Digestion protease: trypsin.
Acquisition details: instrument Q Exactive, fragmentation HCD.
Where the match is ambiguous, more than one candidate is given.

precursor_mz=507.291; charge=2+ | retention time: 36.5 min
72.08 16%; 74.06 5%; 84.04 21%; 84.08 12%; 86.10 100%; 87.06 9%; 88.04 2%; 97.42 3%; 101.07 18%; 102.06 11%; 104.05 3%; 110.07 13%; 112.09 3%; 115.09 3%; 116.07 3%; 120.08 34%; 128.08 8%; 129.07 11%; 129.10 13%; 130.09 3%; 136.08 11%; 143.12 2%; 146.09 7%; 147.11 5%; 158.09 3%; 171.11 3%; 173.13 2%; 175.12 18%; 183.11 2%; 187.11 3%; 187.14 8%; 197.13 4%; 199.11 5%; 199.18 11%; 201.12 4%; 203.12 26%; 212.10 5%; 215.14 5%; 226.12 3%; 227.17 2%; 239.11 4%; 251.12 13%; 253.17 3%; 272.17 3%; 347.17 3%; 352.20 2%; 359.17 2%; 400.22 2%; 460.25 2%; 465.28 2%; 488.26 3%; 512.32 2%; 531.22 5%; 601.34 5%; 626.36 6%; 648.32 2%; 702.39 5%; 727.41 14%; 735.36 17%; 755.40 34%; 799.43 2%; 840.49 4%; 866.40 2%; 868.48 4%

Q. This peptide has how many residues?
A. Residue count: 10.

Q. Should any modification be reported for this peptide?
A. No reportable modification.

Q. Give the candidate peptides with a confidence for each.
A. TLPTLGAQGR
Estimated confidence: very strong

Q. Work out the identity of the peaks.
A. 175.12 -> y1, 488.26 -> y5, 601.34 -> y6, 702.39 -> y7, 799.43 -> y8, 400.22 -> y8++, 215.14 -> b2, 158.09 -> y1-NH3, 197.13 -> b2-H2O, 74.06 -> a1, 187.14 -> a2, 84.04 -> imm(Q-NH3), 86.10 -> imm(L/I), 101.07 -> imm(Q), 112.09 -> imm(R-NH3)

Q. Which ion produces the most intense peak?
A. The ion imm(L/I) accounts for m/z 86.10: the immonium ion of leucine or isoleucine.

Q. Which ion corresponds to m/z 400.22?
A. At m/z 400.22 the ion is y8++, which denotes the last 8 residues (PTLGAQGR), charge 2+.

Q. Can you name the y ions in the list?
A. y1, y5, y6, y7 and y8.